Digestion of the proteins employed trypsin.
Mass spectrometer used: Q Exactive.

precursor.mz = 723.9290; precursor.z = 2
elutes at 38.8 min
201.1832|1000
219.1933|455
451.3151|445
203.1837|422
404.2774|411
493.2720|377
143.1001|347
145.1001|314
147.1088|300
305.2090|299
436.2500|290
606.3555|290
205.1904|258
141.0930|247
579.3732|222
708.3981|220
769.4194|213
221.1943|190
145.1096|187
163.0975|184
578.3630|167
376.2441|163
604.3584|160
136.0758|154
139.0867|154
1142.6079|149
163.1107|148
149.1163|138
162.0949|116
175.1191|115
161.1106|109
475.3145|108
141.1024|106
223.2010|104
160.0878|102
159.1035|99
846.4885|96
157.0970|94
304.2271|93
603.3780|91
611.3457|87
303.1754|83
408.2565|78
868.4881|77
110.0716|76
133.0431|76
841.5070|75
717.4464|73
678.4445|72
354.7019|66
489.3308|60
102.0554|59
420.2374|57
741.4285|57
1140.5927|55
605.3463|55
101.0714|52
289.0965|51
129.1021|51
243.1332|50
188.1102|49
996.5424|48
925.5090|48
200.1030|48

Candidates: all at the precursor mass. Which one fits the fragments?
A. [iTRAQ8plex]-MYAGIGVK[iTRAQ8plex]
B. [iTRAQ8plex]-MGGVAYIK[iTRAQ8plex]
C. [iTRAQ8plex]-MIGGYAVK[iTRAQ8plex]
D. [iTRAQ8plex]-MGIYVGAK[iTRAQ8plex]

Choice D, [iTRAQ8plex]-MGIYVGAK[iTRAQ8plex].

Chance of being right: 99%
Ion assignments:
- 451.3151: y1
- 493.2720: b2
- 305.2090: tag ion
- 436.2500: b1
- 606.3555: b3
- 579.3732: y3
- 769.4194: b4
- 578.3630: a3
- 136.0758: imm(Y)
- 408.2565: a1
- 868.4881: b5
- 841.5070: y5
- 678.4445: y4
- 741.4285: a4
- 996.5424: b7
- 925.5090: b6